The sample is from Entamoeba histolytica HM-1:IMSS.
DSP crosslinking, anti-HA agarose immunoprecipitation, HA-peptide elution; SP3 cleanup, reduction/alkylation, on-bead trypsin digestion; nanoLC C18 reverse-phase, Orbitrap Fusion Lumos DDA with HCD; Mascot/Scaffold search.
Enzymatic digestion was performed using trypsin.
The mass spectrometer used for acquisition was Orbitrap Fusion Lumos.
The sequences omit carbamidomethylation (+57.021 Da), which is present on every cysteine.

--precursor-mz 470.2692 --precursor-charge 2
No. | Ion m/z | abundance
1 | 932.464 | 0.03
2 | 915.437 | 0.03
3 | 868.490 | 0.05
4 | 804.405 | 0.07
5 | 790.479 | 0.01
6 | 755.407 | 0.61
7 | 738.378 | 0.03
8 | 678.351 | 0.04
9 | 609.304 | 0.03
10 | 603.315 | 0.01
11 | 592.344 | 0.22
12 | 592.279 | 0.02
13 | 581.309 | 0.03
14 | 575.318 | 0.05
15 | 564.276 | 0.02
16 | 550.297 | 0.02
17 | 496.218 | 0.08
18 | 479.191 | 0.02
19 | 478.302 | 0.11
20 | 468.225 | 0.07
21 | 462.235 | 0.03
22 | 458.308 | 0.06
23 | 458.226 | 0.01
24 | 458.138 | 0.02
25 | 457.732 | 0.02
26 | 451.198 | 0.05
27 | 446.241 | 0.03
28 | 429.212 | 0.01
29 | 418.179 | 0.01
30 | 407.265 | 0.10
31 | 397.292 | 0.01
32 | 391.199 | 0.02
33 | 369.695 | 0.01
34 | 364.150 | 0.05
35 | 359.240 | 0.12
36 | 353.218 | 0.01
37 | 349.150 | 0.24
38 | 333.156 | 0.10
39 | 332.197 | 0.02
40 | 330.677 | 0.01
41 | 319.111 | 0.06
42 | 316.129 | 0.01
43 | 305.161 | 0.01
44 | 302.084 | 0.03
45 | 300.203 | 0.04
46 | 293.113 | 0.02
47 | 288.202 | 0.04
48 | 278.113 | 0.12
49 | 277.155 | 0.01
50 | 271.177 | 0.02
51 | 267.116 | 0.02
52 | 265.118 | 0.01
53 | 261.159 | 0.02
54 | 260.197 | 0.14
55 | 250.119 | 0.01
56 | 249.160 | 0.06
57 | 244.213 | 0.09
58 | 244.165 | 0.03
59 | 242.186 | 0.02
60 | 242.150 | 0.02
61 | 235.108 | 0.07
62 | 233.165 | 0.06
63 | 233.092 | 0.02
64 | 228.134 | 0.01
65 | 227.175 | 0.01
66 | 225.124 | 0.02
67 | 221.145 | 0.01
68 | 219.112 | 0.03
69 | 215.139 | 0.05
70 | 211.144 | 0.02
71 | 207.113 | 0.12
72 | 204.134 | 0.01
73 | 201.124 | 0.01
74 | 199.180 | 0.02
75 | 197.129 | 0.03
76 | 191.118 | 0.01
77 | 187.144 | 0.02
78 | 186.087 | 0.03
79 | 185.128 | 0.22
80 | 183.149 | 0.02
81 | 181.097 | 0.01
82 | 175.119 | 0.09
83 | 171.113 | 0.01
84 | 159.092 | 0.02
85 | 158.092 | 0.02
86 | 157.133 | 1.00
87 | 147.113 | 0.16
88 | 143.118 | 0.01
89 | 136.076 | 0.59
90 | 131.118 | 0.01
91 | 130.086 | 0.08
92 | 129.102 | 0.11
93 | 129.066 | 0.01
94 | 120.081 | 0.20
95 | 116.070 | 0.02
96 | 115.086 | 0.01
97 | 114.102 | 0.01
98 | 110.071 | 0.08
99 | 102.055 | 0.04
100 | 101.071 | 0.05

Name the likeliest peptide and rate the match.
ALYNAFLK
Probability: 0.99

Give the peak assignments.
120.081 imm F
129.102 y1-H2O
130.086 y1-NH3
136.076 imm Y
147.113 y1
157.133 a2
158.092 int(NA-CO)
185.128 b2
186.087 int(NA)
191.118 int(AF-CO)
219.112 int(AF)
233.165 int(FL-CO)
242.186 y2-H2O
249.160 int(LY-CO)
250.119 int(YN-CO)
260.197 y2
261.159 int(FL)
277.155 int(LY)
278.113 int(YN)
332.197 int(AFL)
333.156 int(NAF)
349.150 int(YNA)
369.695 y6-NH3++
391.199 int(LYN)
407.265 y3
446.241 int(NAFL)
462.235 b4
478.302 y4
496.218 int(YNAF)
575.318 y5-NH3
592.344 y5
738.378 y6-NH3
755.407 y6
868.490 y7

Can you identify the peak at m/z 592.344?
The annotation at m/z 592.344 is y5, which stands for the last 5 residues (NAFLK), charge 1+.

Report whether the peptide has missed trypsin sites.
No site was missed.